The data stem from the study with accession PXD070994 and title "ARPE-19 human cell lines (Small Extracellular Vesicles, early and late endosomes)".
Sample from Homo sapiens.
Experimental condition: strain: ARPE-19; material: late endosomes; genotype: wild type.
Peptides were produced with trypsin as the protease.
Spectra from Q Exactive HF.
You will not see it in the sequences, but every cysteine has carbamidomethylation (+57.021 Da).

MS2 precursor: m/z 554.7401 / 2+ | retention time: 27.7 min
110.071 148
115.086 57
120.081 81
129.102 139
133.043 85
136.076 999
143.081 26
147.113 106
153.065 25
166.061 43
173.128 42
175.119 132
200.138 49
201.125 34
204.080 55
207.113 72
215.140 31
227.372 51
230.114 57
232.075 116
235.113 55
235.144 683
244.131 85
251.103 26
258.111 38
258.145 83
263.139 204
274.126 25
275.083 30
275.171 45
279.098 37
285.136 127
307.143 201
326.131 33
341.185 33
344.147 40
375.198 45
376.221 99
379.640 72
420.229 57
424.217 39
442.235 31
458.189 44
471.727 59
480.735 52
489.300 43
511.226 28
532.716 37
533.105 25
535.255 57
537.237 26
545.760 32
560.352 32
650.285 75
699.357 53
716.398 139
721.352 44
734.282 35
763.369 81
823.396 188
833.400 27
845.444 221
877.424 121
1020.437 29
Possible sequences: {"ACNLDDICK": "90%"}
Modifications: only the fixed ones
Elemental formula: C43H73N13O17S2
Calculated mass: 1107.4689 Da
Bond coverage: 7 of 8
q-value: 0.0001
Protein: GDNF family receptor alpha-1 (GFRA1, P56159)
Taxon: Homo sapiens
Precursor neutral mass: 1107.466 Da
Stretches of unproven order: A1-C2
Explained peaks:
110.071 148 ?
115.086 57 ?
120.081 81 ?
129.102 139 y1-H2O
133.043 85 C(cam) immonium
136.076 999 ?
143.081 26 ?
147.113 106 y1
153.065 25 ?
166.061 43 ?
173.128 42 ?
175.119 132 ?
200.138 49 ?
201.125 34 ?
204.080 55 a2
207.113 72 ?
215.140 31 ?
227.372 51 ?
230.114 57 ?
232.075 116 b2
235.113 55 ?
235.144 683 ?
244.131 85 ?
251.103 26 ?
258.111 38 ?
258.145 83 ?
263.139 204 ?
274.126 25 ?
275.083 30 ?
275.171 45 ?
279.098 37 ?
285.136 127 ?
307.143 201 y2
326.131 33 ?
341.185 33 ?
344.147 40 ?
375.198 45 ?
376.221 99 ?
379.640 72 ?
420.229 57 y3
424.217 39 ?
442.235 31 ?
458.189 44 ?
471.727 59 ?
480.735 52 ?
489.300 43 ?
511.226 28 ?
532.716 37 ?
533.105 25 ?
535.255 57 y4
537.237 26 ?
545.760 32 ?
560.352 32 ?
650.285 75 y5
699.357 53 ?
716.398 139 ?
721.352 44 ?
734.282 35 ?
763.369 81 y6
823.396 188 ?
833.400 27 ?
845.444 221 ?
877.424 121 y7
1020.437 29 ?